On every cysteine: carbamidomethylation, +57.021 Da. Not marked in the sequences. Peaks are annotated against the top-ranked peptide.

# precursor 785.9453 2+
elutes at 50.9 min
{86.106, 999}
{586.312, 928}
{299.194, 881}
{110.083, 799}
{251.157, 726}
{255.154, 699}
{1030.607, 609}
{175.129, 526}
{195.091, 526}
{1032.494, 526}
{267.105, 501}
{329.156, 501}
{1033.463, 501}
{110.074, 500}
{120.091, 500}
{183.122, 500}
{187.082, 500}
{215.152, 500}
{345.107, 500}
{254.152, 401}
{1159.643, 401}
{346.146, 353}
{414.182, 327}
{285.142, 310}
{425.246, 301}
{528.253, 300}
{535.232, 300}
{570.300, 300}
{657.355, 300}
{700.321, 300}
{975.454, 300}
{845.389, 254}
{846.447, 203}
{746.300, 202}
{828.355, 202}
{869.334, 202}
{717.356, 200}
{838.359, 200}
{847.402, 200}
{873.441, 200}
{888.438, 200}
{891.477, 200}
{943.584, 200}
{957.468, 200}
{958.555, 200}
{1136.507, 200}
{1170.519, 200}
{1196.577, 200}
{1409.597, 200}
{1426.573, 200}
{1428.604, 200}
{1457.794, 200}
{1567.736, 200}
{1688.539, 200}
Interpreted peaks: 943.584 [y8], 1030.607 [y9 +S], 1159.643 [y10 +E], 1457.794 [y13 +NAI]
Call: LNAIESLLLQGFPR
Posterior probability: 90%
PTMs: none
Formula: C72H119N19O20
Theoretical neutral mass: 1569.8879 Da
Explained intensity: 7%
Observed mass: 1569.876 Da

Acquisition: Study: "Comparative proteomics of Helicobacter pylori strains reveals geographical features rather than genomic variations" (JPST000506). Sample conditions: organism: Helicobacter pylori. Proteolytic enzyme: trypsin.